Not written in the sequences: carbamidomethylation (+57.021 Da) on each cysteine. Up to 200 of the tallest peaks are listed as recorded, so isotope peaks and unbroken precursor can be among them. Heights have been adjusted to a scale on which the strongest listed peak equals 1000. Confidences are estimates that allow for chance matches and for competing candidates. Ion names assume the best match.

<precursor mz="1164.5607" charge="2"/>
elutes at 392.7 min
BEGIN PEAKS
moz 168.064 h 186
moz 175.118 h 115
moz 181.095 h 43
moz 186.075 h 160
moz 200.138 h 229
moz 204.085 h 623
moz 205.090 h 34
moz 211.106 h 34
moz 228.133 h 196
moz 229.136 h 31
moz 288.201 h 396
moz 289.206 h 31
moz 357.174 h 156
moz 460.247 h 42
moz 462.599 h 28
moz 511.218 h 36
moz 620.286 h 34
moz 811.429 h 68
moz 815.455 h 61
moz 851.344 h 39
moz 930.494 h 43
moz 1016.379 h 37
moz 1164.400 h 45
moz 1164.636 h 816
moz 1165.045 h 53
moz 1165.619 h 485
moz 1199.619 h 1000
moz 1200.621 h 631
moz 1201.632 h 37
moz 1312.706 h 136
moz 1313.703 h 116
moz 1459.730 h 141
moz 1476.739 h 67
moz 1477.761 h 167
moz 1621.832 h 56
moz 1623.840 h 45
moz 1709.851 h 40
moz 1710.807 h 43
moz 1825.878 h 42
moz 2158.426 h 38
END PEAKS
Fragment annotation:
- y1, 175.118
- y2, 288.201
- y4, 460.247
- y7, 815.455
- y8, 930.494
- y11, 1199.619
- y12, 1312.706
- y13, 1459.730
- y15, 1709.851
- b2, 228.133
- b3, 357.174
- b8, 1016.379
- b2-NH3, 211.106
- b7-H2O, 851.344
- a2, 200.138
- internal-SYM[+15.9949]I, 511.218
- b2 M+1, 229.136
- y2 M+1, 289.206
- y11 M+1, 1200.621
- y11 M+2, 1201.632
- y12 M+1, 1313.703
First choice: NIEFDSYM[+15.9949]IPTADLELGDLR [99%]
Calculated mass: 2327.0991 Da
Precursor mass error: +3.3 ppm
Backbone bonds with an ion: 11 of 19
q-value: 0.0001
Protein match: Cytochrome c oxidase subunit 2 (cox2, Q1AGW4)
Residues: 136-155
Order taken from the database: N1-I2, F4-D5, S6-Y7, P10-A12, L14-L16, G17-D18

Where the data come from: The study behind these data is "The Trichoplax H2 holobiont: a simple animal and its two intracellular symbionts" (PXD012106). Species of origin: Trichoplax sp. H2. FASP digestion of pooled Trichoplax (10 or 30 animals), 0.8-3 ug peptide, nanoLC 75 cm C18 column with 460 min gradient, Q Exactive Plus. Sample details: material: whole animals. Protein digestion was performed with trypsin. The spectra were recorded with HCD fragmentation.